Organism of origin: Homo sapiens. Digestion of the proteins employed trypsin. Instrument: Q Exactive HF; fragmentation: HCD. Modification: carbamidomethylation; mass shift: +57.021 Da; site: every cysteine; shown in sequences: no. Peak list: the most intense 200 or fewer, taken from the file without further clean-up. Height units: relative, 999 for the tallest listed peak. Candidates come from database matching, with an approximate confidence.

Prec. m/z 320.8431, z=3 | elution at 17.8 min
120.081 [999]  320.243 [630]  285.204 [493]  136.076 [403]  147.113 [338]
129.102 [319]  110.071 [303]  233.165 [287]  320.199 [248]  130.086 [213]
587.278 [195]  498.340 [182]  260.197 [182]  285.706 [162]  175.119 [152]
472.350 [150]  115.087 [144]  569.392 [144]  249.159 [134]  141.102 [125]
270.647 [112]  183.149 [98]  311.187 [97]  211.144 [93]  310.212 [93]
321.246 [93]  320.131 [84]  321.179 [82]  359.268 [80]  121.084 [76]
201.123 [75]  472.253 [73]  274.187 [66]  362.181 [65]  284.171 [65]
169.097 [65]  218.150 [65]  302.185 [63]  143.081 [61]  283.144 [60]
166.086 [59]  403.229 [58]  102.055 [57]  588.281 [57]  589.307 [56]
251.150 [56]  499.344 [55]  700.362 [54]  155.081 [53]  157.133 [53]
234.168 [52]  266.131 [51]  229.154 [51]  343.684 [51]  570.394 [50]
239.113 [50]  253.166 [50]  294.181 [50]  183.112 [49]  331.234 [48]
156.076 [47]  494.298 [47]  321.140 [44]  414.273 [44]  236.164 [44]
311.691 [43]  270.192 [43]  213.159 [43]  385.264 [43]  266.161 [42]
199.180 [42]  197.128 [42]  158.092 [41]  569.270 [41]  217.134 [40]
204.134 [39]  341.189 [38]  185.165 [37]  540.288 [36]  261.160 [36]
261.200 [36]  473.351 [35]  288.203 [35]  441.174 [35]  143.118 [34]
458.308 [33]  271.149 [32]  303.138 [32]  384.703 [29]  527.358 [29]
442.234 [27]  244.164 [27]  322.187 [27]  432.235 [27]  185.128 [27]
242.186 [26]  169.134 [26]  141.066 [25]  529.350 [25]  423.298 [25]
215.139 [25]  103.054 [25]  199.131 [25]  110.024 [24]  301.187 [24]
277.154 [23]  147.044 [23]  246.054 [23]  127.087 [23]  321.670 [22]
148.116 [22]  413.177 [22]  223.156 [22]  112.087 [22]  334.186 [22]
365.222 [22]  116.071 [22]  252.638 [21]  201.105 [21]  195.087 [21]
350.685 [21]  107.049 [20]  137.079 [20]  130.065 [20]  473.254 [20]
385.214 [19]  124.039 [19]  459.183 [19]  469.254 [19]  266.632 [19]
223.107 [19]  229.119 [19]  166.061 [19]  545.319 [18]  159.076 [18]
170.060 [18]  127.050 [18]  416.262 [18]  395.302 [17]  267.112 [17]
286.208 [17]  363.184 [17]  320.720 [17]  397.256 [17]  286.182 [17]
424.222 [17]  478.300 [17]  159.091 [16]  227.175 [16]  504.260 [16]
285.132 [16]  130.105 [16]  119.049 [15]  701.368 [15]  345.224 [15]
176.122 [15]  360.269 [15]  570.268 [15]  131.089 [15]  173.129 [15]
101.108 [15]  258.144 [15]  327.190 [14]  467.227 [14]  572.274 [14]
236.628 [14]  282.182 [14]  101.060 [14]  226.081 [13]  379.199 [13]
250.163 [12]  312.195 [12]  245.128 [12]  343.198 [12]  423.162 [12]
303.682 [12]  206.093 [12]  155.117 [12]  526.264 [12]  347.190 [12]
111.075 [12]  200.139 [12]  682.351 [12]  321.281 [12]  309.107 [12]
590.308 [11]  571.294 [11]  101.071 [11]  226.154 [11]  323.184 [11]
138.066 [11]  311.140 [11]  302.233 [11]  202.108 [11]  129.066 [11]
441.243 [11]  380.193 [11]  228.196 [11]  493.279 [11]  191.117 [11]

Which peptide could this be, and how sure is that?
LFLDSTHK
Certainty: 0.98
Lower-ranked matches: nothing close

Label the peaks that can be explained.
147.113 → y1
284.171 → y2
472.253 → y4
236.628 → y4++
587.278 → y5
700.362 → y6
350.685 → y6++
424.222 → y7++
261.160 → b2
129.102 → y1-H2O
130.086 → y1-NH3
266.161 → y2-H2O
569.270 → y5-H2O
682.351 → y6-H2O
233.165 → a2
441.174 → internal DSTH
101.108 → immonium K
110.071 → immonium H
120.081 → immonium F
111.075 → immonium H isotope
121.084 → immonium F isotope
130.105 → y1-H2O isotope
131.089 → y1-NH3 isotope
148.116 → y1 isotope
234.168 → a2 isotope
473.254 → y4 isotope
570.268 → y5-H2O isotope
588.281 → y5 isotope
701.368 → y6 isotope

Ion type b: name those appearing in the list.
b2.